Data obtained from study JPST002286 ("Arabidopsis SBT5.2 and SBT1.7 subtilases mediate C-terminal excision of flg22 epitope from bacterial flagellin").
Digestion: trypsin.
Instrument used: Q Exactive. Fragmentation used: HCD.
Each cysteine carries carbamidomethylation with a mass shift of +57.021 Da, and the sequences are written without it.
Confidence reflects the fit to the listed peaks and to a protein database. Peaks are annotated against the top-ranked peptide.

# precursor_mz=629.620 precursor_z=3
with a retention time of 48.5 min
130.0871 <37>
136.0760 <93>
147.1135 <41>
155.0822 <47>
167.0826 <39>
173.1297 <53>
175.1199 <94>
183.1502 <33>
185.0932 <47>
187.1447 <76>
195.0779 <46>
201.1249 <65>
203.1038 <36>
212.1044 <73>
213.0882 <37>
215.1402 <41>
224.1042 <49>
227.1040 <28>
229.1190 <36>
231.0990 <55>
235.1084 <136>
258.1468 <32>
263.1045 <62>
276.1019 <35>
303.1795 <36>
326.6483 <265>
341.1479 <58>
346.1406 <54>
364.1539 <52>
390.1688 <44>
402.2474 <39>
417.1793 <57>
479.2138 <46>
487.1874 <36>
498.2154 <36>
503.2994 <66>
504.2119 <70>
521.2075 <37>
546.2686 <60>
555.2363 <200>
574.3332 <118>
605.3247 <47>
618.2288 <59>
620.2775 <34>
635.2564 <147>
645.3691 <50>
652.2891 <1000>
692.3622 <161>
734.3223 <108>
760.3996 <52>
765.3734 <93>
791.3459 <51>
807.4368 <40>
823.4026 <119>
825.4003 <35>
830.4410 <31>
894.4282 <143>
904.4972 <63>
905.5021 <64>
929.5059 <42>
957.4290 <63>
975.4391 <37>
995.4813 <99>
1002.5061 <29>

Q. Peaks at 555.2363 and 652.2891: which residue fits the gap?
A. Here the gap is 97.0528, a match for proline (P) with its residue mass of 97.0528.

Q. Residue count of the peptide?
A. 16 amino acid residues.

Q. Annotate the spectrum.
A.
m/z 175.1199: y1+
m/z 498.2154: y3+
m/z 555.2363: y4+
m/z 652.2891: y5+
m/z 326.6483: y5++
m/z 765.3734: y6+
m/z 894.4282: y7+
m/z 995.4813: y8+
m/z 212.1044: b2+
m/z 341.1479: b3+
m/z 504.2119: b4+
m/z 635.2564: b5+
m/z 734.3223: b6+
m/z 791.3459: b7+
m/z 195.0779: b2-NH3+
m/z 487.1874: b4-NH3+
m/z 618.2288: b5-NH3+
m/z 975.4391: b9-H2O+
m/z 155.0822: internal-PG
m/z 185.0932: internal-TT-H2O
m/z 203.1038: internal-TT
m/z 213.0882: internal-TE-H2O
m/z 227.1040: internal-PE
m/z 231.0990: internal-TE
m/z 258.1468: internal-VGT
m/z 390.1688: internal-PEY
m/z 521.2075: internal-PEYM
m/z 620.2775: internal-PEYMV
m/z 136.0760: imm. Y

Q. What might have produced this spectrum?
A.
1. NPEYMVGTTELPGYCR	99%

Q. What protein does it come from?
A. Probable prolyl 4-hydroxylase 4 (P4H4, Q8LAN3, Arabidopsis thaliana), residues 277 to 292; it is shared, with other genes numbering 1.